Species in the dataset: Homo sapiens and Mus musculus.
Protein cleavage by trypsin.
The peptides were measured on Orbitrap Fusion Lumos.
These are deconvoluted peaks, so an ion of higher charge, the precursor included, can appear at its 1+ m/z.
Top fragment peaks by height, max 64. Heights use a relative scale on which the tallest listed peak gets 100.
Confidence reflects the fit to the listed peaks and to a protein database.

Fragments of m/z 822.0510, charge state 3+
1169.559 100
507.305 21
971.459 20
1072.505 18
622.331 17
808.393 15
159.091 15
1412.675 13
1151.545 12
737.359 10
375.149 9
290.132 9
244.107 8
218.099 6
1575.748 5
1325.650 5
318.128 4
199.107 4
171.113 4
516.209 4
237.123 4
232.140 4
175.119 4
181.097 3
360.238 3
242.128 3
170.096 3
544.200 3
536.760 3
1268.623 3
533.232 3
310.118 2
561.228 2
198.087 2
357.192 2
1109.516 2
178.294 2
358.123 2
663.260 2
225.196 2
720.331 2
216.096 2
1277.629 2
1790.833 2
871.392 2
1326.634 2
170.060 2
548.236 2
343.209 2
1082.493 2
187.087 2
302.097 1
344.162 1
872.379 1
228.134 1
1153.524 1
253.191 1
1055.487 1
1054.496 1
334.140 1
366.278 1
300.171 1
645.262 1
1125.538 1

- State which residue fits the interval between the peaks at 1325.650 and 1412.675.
  Gap of 87.025 observed, consistent with residue mass 87.032 for serine (S).

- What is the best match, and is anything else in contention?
  - WMGWINTYSGVPTYADDFKGR (99%)

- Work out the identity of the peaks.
  159.091 is Imm-W | 171.113 is int(PT-28) | 175.119 is y1 | 181.097 is int(PT-18) | 199.107 is int(PT) | 228.134 is int(IN) | 232.140 is y2 | 244.107 is int(GW) | 290.132 is a2 | 300.171 is int(WI) | 302.097 is int(ADD) | 318.128 is b2 | 343.209 is y3-17 | 357.192 is int(GWI) | 360.238 is y3 | 375.149 is b3 | 507.305 is y4 | 533.232 is a4 | 536.760 is y9^2 | 548.236 is int(PTYAD) | 561.228 is b4 | 622.331 is y5 | 663.260 is int(PTYADD) | 720.331 is y6-17 | 737.359 is y6 | 808.393 is y7 | 871.392 is b7-18 | 872.379 is b7-17 | 971.459 is y8 | 1054.496 is y9-18 | 1055.487 is y9-17 | 1072.505 is y9 | 1151.545 is y10-18 | 1169.559 is y10 | 1268.623 is y11 | 1325.650 is y12 | 1412.675 is y13 | 1575.748 is y14 | 1790.833 is y16

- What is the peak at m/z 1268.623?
  m/z 1268.623 = y11; the last 11 residues (VPTYADDFKGR), charge 1+.

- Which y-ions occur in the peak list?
  y1, y2, y3, y4, y5, y6, y7, y8, y9, y10, y11, y12, y13, y14 and y16.

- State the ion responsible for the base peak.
  That's y10 at m/z 1169.559, in other words the last 10 residues (PTYADDFKGR), charge 1+.